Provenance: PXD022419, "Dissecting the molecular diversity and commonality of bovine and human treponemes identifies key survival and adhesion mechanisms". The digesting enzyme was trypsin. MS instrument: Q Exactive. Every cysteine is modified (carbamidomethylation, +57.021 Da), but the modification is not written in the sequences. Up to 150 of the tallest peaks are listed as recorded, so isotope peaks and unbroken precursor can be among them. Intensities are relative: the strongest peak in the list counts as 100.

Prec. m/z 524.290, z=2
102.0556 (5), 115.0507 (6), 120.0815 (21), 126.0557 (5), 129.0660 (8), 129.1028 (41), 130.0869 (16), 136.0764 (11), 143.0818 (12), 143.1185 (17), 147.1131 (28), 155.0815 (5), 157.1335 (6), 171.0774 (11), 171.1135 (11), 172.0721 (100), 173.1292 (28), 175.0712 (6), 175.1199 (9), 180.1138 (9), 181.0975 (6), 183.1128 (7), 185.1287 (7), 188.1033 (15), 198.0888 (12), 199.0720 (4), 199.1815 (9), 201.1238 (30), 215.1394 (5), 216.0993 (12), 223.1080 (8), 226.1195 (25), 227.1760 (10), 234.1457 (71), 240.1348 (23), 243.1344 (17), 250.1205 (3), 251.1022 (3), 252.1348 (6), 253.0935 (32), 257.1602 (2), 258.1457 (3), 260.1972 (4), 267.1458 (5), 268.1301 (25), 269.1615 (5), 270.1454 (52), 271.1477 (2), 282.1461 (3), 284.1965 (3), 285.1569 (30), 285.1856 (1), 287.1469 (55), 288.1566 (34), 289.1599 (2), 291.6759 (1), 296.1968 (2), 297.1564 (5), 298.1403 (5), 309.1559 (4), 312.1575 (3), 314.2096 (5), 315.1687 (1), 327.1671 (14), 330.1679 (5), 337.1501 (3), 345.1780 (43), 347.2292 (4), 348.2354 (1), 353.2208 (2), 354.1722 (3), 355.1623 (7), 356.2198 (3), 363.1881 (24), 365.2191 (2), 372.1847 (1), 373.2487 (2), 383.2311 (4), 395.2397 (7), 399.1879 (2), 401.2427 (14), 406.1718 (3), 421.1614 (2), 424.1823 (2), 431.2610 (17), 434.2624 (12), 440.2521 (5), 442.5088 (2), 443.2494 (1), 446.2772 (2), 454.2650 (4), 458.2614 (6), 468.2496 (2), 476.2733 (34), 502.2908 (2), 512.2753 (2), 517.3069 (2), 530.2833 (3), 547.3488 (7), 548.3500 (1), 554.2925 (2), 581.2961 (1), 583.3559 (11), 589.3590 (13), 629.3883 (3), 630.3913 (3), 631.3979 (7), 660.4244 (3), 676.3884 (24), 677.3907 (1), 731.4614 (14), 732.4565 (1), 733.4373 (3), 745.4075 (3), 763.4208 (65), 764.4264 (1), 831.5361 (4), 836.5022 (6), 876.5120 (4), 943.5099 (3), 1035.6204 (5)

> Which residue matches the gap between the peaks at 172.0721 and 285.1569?
The spacing comes out at 113.0848. That corresponds to leucine or isoleucine (L/I), residue mass 113.0841.

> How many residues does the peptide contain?
Its length is 10 residues.

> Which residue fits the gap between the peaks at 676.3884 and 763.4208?
With a residue mass of 87.0320, serine (S) matches the gap of 87.0324.

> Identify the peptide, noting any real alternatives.
NGLSSLLESK
Estimated probability: 99%

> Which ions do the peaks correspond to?
172.0721	b2
234.1457	y2
763.4208	y7
270.1454	internal LSS-H2O
345.1780	y3-H2O
129.1028	y1-H2O
288.1566	internal LSS
476.2733	y4
285.1569	b3
147.1131	y1
268.1301	b3-NH3
676.3884	y6
363.1881	y3
240.1348	internal GLS-H2O
130.0869	y1-NH3
401.2427	internal LSSL
589.3590	y5
355.1623	b4-NH3
458.2614	y4-H2O
102.0556	imm E
314.2096	internal SLL
330.1679	internal LES
267.1458	b3-H2O
876.5120	y8
745.4075	y7-H2O
258.1457	internal GLS
312.1575	internal LES-H2O
356.2198	internal LLE
271.1477	internal LSS-H2O+i
554.2925	b6-H2O
257.1602	a3
289.1599	internal LSS+i
296.1968	internal SLL-H2O
443.2494	internal SLLE
372.1847	b4
677.3907	y6+i
764.4264	y7+i